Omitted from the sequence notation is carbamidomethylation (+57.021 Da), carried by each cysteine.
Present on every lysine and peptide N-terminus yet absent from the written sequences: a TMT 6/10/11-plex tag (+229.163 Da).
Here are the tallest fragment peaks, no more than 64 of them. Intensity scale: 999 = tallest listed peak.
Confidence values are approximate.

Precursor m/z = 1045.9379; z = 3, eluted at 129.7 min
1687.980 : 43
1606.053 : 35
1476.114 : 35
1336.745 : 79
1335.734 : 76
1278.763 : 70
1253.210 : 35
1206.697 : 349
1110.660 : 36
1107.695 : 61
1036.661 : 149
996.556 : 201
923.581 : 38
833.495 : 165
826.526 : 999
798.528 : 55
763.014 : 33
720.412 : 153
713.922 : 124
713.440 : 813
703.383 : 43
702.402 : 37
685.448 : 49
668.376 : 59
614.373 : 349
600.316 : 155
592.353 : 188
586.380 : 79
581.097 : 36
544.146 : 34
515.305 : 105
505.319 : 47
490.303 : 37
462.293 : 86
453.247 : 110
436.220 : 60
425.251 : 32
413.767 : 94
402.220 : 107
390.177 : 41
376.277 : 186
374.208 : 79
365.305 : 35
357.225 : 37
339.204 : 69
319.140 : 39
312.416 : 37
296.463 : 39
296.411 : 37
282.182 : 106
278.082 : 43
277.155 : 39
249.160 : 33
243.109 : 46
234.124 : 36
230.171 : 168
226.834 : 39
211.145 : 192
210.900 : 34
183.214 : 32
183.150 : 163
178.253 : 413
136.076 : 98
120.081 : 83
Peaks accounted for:
y1 376.277
y2 505.319
y3 592.353
y4 720.412
y5 833.495
y6 996.556
y8 1206.697
y9 1335.734
y9++ 668.376
b2 402.220
b3 515.305
b4 614.373
b5 713.440
b6 826.526
b7 923.581
b8 1036.661
b9 1107.695
b11 1278.763
y4-H2O 702.402
y4-NH3 703.383
y20-NH3++ 1253.210
a4 586.380
a5 685.448
a6 798.528
LP-CO internal 183.150
LP internal 211.145
AGN internal 243.109
LY-CO internal 249.160
LY internal 277.155
PLA internal 282.182
GNF internal 319.140
PLAG internal 339.204
PIY internal 374.208
AGNF internal 390.177
PLAGN internal 453.247
PLAGNF internal 600.316
imm F 120.081
imm Y 136.076
tag ion 230.171
y9 M+1 1336.745
Potential peptides: {"GDLVVLPLAGNFLYVEPIYLQSEK": "99%"}
Chemical formula: C143[13C]8H237N29[15N]2O40
Error: +7.8 ppm
Intensity explained: 80%
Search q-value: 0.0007
From protein: UPF0182 protein DSY1630 (DSY1630, Q24X23)
Organism: Desulfitobacterium hafniense

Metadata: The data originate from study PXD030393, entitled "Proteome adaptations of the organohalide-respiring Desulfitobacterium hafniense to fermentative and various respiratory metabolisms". The sample was taken from Desulfitobacterium hafniense DCB-2. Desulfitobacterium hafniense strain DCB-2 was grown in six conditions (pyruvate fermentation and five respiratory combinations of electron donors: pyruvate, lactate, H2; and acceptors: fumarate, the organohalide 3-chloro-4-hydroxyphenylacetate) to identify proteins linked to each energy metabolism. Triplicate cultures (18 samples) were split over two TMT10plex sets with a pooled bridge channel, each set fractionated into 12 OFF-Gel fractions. Sample conditions: strain: DCB-2; material: cells; extract: OFF-Gel peptide fraction; fraction: 01. Cleaved with trypsin. The mass spectrometer used was Orbitrap Fusion Lumos, with HCD as the fragmentation method.